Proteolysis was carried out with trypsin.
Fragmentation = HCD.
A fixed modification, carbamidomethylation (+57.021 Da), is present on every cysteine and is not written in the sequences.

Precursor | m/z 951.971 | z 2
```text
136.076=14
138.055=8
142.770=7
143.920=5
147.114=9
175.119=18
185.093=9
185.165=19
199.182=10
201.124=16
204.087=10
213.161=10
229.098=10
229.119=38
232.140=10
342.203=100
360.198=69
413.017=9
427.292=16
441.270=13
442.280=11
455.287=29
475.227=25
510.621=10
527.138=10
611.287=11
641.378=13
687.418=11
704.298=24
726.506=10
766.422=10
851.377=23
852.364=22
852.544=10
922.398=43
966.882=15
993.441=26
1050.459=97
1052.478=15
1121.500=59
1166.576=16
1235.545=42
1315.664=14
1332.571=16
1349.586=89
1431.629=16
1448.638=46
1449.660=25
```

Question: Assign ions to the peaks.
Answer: y(1) 175.119; int LV-CO 185.165; a(2) 201.124; int LV 213.161; b(2) 229.119; y(2) 232.140; b(3) 342.203; y(3) 360.198; a(4) 427.292; int DILV 441.270; b(4) 455.287; y(4) 475.227; y(6) 704.298; y(8) 922.398; y(9) 993.441; y(10) 1050.459; y(11) 1121.500; y(12) 1235.545; y(13)-NH3 1332.571; y(13) 1349.586; y(14)-NH3 1431.629

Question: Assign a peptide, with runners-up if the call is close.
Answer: LDILVNNAGAAFNDDQGR
Confidence: 0.99

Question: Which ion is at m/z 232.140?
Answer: The peak at m/z 232.140 comes from y(2), that is, the last 2 residues (GR), charge 1+.

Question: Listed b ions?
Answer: b2, b3 and b4.

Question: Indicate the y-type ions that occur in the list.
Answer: y1, y2, y3, y4, y6, y8, y9, y10, y11, y12 and y13.